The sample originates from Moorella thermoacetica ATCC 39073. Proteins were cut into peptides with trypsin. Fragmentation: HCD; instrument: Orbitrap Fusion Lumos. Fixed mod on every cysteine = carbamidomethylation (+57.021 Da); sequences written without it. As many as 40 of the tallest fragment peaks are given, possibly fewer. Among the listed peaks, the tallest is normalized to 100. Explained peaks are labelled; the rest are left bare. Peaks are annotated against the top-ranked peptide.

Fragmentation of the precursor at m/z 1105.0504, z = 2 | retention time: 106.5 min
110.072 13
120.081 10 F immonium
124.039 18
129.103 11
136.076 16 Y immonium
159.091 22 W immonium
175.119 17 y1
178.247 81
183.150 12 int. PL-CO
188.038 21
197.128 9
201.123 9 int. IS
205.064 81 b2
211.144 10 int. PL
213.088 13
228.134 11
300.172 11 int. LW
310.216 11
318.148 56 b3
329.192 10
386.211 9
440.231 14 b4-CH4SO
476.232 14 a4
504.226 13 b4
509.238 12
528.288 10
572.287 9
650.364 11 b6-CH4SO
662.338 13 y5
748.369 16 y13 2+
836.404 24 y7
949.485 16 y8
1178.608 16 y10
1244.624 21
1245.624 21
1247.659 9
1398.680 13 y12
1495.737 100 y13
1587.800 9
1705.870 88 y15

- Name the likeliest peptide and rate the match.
    GM[Oxidation]LWPLPGYTQISSPFGWR, 85%
  GM[Oxidation]IWPLPGYTQISSPFGWR, 15%
The I/L forms fit the peaks equally well.

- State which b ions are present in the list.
  b2, b3 and b4.

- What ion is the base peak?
  The peak at m/z 1495.737 is the ion y13, which here means the last 13 residues (PGYTQISSPFGWR), charge 1+.

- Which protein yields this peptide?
  Peptidase M23B (Moth_0246, Q2RLV8), residues 251 to 269 (not unique: other genes encoding it, 2).

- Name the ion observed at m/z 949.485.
  It is y8 at m/z 949.485: the last 8 residues (ISSPFGWR), charge 1+.